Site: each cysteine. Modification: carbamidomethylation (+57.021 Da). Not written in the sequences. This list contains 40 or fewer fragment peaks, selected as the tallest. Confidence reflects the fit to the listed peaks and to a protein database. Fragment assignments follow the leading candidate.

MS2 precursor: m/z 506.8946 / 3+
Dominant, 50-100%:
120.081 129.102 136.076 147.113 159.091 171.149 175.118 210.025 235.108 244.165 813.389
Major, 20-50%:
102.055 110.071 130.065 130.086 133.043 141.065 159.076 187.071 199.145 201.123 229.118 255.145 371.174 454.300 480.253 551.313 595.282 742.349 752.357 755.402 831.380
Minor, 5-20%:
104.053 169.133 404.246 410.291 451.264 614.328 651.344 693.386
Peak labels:
m/z 244.165: y(2)+
m/z 129.102: y(1)-H2O+
m/z 147.113: y(1)+
m/z 159.091: W immonium
m/z 133.043: C(cam) immonium
m/z 201.123: a(2)+
m/z 130.086: y(1)-NH3+
m/z 454.300: y(4)+
m/z 102.055: E immonium
m/z 229.118: b(2)+
m/z 371.174: internal-CPL
m/z 831.380: y(7)+
m/z 614.328: y(5)+
Peptide matches:
  LDSGEWGCCPLPK - firm, 99%
PTMs: only the fixed ones; Error: -1.5 ppm; Matched intensity: 33%; Backbone bonds with an ion: 6 of 12; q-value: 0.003; Precursor neutral mass: 1517.662 Da; Order taken from the database: L1-D2, S3-W6, G7-C8, P10-L11

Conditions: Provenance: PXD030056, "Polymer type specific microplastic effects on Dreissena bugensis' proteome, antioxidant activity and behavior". The sample comes from Dreissena rostriformis bugensis. Experimental condition: material: digestive gland. The peptides result from digestion with trypsin. Data acquired on Q Exactive HF-X.